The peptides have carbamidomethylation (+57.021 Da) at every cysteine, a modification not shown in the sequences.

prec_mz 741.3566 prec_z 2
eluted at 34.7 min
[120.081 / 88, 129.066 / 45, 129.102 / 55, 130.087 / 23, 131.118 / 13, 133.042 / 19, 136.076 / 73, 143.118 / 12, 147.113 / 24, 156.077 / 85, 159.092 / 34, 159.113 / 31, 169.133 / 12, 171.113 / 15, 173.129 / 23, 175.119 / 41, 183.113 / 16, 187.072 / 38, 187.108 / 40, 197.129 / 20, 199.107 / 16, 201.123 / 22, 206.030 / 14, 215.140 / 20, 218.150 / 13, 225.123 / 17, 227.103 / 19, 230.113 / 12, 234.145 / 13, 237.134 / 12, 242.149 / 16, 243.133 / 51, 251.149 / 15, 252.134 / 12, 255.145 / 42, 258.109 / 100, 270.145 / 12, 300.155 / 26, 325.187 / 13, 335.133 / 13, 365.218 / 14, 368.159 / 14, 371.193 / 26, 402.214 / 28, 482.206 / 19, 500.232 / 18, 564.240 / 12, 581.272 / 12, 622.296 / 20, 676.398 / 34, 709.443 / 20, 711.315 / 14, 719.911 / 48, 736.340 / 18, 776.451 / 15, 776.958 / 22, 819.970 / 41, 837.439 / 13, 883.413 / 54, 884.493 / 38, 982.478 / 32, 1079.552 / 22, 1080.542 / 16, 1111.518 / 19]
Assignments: y1 = 156.077, y2 = 255.145, y3 = 402.214, y5 = 622.296, y6 = 736.340, y7 = 883.413, y8 = 982.478, y9 = 1111.518, b2 = 129.066, b3 = 258.109, b4 = 371.193, b5 = 500.232, y2-18 = 237.134, a3 = 230.113, int(GEL) = 300.155, int(NGY) = 335.133, int(GYF) = 368.159, int(FNGY) = 482.206, imm. F = 120.081, imm. Y = 136.076
Top hit: AGELEVFNGYFVH
Estimated confidence: 99%
Runners-up: none
Chemical formula: C70H96N16O20 | Explained intensity: 43% | Protein match: Inter-alpha-trypsin inhibitor heavy chain H2 (ITIH2, P19823) | Protein positions: 285-297 | Neutral mass: 1480.699 Da | Peptide ends: one end was not made by the enzyme | Residues whose order the peaks leave open: A1-G2, G9-Y10

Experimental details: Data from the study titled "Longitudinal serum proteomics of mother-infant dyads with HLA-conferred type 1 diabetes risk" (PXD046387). organism=Homo sapiens. Conditions of this sample: material: cord blood serum; clinical group: HLA-conferred type 1 diabetes risk; time: birth. The peptides result from digestion with trypsin. Setup: Q Exactive HF, HCD.